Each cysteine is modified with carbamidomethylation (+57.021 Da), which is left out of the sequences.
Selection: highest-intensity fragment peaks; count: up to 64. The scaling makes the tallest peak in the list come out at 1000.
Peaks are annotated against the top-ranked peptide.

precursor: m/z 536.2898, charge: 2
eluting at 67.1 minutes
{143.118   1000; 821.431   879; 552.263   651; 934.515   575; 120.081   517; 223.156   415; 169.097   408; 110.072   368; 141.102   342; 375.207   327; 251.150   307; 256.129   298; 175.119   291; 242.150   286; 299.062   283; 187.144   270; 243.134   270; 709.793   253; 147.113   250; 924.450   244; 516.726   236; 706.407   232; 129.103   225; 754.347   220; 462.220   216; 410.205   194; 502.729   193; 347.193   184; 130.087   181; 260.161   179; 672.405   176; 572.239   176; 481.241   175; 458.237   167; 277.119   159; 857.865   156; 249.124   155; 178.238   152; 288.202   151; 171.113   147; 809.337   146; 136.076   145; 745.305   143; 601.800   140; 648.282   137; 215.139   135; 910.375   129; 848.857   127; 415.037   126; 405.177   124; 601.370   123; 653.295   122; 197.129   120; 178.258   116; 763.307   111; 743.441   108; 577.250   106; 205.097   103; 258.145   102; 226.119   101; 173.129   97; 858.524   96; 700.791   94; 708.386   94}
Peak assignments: 175.12 is y(1) +R | 706.41 is y(5) | 821.43 is y(6) +D | 934.52 is y(7) +L | 251.15 is b(2) +HL | 223.16 is a(2) | 110.07 is immonium H | 120.08 is immonium F
Call: HLDVFWVR
Probability correct: 0.95
Precursor mass error: -1.0 ppm; Explained intensity: 24%; Measured neutral mass: 1070.565 Da; Stretches of unproven order: V4-V7
Another precursor seems to contribute: FGLTYDPMK/2 at m/z 536.26, with 147.11 is y(1) | 205.10 is b(2) | 375.21 is y(3) | 653.30 is y(5) | 754.35 is y(6) | 924.45 is y(8)

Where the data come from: This one is from Moorella thermoacetica ATCC 39073. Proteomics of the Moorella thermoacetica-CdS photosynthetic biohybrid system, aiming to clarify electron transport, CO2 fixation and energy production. Sample conditions: strain: ATCC 39073. Peptides were generated by digestion with trypsin. How were the spectra acquired? On Orbitrap Fusion Lumos, using HCD.